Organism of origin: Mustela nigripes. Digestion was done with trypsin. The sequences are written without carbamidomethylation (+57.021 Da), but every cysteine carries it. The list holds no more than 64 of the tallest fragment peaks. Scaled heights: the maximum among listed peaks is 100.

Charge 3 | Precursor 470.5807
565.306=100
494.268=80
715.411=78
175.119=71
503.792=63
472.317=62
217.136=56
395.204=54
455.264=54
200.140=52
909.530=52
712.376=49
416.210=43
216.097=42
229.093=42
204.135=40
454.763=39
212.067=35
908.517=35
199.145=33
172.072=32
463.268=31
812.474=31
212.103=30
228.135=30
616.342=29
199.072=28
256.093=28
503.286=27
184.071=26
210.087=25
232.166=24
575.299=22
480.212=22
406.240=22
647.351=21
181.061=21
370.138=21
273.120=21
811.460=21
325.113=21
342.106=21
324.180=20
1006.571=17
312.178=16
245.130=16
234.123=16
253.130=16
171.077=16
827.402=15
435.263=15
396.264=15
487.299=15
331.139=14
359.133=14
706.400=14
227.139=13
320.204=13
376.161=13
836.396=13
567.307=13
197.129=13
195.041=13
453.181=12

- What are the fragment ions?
  204.135 [y2], 217.136 [a2], 245.130 [b2], 406.240 [y8++], 416.210 [y4], 454.763 [y9++], 503.286 [y10++], 811.460 [y8], 908.517 [y9]

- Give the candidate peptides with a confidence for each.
  IMCPPPGKIPN[+0.9840]GK [confident]

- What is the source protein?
  Membrane cofactor protein (CD46, A0A8U0SHP4, Mustela putorius), residues 170 to 182 (shared; other genes: 3).

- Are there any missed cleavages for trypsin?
  Uncut after K8; total 1.